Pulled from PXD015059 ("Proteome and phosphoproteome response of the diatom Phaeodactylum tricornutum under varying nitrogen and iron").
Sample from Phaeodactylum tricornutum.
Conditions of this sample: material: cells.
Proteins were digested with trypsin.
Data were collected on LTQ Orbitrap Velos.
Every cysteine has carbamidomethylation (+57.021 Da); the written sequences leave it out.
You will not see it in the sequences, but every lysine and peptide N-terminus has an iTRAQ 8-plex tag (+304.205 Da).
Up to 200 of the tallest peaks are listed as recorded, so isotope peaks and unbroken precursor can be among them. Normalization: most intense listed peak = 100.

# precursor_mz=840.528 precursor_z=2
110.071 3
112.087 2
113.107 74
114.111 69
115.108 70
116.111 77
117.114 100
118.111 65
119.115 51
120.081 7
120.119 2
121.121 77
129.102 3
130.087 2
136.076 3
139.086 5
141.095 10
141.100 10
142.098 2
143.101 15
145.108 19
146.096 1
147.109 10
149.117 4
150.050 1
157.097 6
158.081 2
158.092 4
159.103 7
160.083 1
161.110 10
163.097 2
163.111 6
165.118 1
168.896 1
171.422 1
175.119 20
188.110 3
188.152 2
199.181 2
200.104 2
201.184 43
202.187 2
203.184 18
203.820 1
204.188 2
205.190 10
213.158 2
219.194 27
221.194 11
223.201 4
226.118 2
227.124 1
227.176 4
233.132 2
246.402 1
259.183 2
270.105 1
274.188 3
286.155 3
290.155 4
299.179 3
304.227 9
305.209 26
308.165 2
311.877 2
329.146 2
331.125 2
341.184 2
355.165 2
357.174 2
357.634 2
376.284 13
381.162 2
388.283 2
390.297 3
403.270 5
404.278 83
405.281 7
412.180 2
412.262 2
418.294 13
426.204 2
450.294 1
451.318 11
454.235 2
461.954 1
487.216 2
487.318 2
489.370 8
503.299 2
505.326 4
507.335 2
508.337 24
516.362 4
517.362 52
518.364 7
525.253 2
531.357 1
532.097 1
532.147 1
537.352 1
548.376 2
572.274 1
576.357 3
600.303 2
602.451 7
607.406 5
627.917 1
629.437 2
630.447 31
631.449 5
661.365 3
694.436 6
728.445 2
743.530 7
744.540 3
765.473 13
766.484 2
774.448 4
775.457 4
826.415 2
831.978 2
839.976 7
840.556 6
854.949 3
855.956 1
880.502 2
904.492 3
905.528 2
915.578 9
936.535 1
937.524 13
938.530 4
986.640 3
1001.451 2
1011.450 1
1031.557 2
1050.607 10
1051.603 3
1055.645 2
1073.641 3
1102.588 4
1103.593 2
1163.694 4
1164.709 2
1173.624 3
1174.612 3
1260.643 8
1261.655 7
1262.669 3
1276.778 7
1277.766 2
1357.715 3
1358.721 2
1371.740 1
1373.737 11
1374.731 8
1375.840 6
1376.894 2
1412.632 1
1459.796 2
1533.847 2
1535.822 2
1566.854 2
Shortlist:
1) VLIIGDASVGK (confidence 0.99)
Modified residues: only the fixed ones
Monoisotopic mass: 1679.0443 Da
Share of listed intensity explained: 65%
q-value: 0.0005
Neutral mass: 1679.041 Da
Residues whose order the peaks leave open: none
Fragment annotation: 113.107 tag reporter; 114.111 tag reporter; 115.108 tag reporter; 116.111 tag reporter; 117.114 tag reporter; 118.111 tag reporter; 119.115 tag reporter; 120.119 tag reporter; 121.121 tag reporter; 129.102 internal VG-CO; 157.097 internal VG; 199.181 internal LI-CO; 227.176 internal LI; 305.209 tag ion; 331.125 internal GDAS; 357.174 internal IGDA; 376.284 a(1)+; 404.278 b(1)+; 405.281 b(1)+ isotope; 451.318 y(1)+; 489.370 a(2)+; 508.337 y(2)+; 517.362 b(2)+; 518.364 b(2)+ isotope; 602.451 a(3)+; 607.406 y(3)+; 630.447 b(3)+; 631.449 b(3)+ isotope; 694.436 y(4)+; 743.530 b(4)+; 744.540 b(4)+ isotope; 765.473 y(5)+; 880.502 y(6)+; 915.578 b(6)+; 937.524 y(7)+; 938.530 y(7)+ isotope; 1050.607 y(8)+; 1051.603 y(8)+ isotope; 1055.645 b(8)-H2O+; 1073.641 b(8)+; 1163.694 y(9)+; 1276.778 y(10)+